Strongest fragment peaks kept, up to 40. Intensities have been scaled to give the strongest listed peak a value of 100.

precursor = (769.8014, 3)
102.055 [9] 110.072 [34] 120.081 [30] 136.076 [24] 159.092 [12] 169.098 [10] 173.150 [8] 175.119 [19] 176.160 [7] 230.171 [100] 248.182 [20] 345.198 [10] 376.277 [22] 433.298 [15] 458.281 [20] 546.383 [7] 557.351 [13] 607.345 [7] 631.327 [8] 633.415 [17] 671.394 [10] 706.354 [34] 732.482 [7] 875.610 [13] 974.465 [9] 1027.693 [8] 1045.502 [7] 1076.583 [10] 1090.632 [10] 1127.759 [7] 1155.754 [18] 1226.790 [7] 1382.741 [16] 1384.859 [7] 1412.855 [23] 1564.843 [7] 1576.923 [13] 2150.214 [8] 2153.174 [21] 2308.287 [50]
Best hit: (tmt)-DLVK(tmt)LQAGEYVSLGK(tmt)
Assignment confidence: almost certain, 99%
Mods: a TMT 6/10/11-plex tag on the N-terminus, a TMT 6/10/11-plex tag on K4 and a TMT 6/10/11-plex tag on K15
Calculated monoisotopic mass: 2306.3818 Da
Matched intensity: 46%
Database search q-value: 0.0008
Order not shown by the fragments: K4-L5, G8-E9
Peak labels:
102.055 [9] [immonium E] 110.072 [34] [unknown] 120.081 [30] [unknown] 136.076 [24] [immonium Y] 159.092 [12] [unknown] 169.098 [10] [unknown] 173.150 [8] [unknown] 175.119 [19] [unknown] 176.160 [7] [unknown] 230.171 [100] [cleaved tag] 248.182 [20] [unknown] 345.198 [10] [b1+] 376.277 [22] [y1+] 433.298 [15] [y2+] 458.281 [20] [b2+] 546.383 [7] [y3+] 557.351 [13] [b3+] 607.345 [7] [unknown] 631.327 [8] [unknown] 633.415 [17] [y4+] 671.394 [10] [unknown] 706.354 [34] [unknown] 732.482 [7] [y5+] 875.610 [13] [unknown] 974.465 [9] [unknown] 1027.693 [8] [b5+] 1045.502 [7] [unknown] 1076.583 [10] [unknown] 1090.632 [10] [unknown] 1127.759 [7] [a6+] 1155.754 [18] [b6+] 1226.790 [7] [b7+] 1382.741 [16] [unknown] 1384.859 [7] [a9+] 1412.855 [23] [b9+] 1564.843 [7] [unknown] 1576.923 [13] [unknown] 2150.214 [8] [unknown] 2153.174 [21] [unknown] 2308.287 [50] [unknown]

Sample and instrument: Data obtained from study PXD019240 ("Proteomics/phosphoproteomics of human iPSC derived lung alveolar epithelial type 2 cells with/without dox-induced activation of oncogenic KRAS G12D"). Sampled organism(s): Homo sapiens. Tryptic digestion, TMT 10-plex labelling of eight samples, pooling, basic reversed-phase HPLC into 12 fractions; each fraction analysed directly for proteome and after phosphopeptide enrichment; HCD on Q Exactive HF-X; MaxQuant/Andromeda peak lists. Sample conditions: strain: iPSC line with NKX2-1 GFP and SFTPC tdTomato reporters; material: iPSC-derived alveolar epithelial type 2 cells; genotype: doxycycline-inducible KRAS G12D in AAVS1; extract: whole proteome; tmt mix: doxycycline vs vehicle. The proteins were cleaved with trypsin. What were the spectra measured on? Q Exactive HF-X. Where isotope peaks gave a fragment's charge, it was converted to its singly charged m/z.